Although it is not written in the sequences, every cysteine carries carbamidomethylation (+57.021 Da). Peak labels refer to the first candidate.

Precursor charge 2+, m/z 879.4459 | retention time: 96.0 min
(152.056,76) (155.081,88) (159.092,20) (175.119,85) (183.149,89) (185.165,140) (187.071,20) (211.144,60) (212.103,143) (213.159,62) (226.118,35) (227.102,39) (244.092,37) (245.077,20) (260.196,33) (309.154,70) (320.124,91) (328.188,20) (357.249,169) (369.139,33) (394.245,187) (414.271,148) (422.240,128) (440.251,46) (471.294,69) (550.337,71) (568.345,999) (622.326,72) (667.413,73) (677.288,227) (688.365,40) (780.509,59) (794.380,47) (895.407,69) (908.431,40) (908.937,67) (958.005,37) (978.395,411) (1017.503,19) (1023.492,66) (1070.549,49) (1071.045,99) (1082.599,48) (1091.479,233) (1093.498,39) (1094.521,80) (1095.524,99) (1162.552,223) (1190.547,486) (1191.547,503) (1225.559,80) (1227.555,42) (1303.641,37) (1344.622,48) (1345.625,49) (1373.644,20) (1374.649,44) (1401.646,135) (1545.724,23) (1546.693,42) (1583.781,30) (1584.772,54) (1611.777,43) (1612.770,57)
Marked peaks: 568.345 is y6, 1191.547 is b9 M+1, 1190.547 is b9, 978.395 is b7, 1091.479 is b8, 677.288 is b5, 1162.552 is a9, 357.249 is y3, 414.271 is y4, 212.103 is internal PGG, 185.165 is internal IV-CO, 1401.646 is b12, 422.240 is internal PGGPL, 183.149 is internal PL-CO, 155.081 is internal PG, 667.413 is y7, 309.154 is internal PGGP, 471.294 is y5, 213.159 is internal IV, 211.144 is internal PL, 1612.770 is b14 M+1, 1584.772 is a14 M+1, 1345.625 is b11 M+1, 1344.622 is b11, 1611.777 is b14, 260.196 is y2, 1583.781 is a14, 245.077 is internal ED, 328.188 is internal DIV, 1373.644 is a12, 159.092 is immonium W
Best match: FEREDWDIVPGGPLK
Match confidence: confident
Not ruled out: none
Modified residues: none | Formula: C81H120N20O24 | Calculated monoisotopic mass: 1756.8784 Da | Mass error: -0.7 ppm | Intensity explained: 72% | From protein: Hydrolase, carbon-nitrogen family (SPOA0076, Q5LLF1) | Position in protein: 127-141 | Protein's organism: Ruegeria pomeroyi | Precursor neutral mass: 1756.877 Da

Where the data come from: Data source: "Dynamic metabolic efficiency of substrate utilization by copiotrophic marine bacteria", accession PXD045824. The study covers Alteromonas macleodii and Ruegeria pomeroyi DSS-3. Sample conditions: strain: DSS-3; material: cells; medium: glucose + acetate. For digestion, trypsin was used. The data come from Orbitrap Fusion.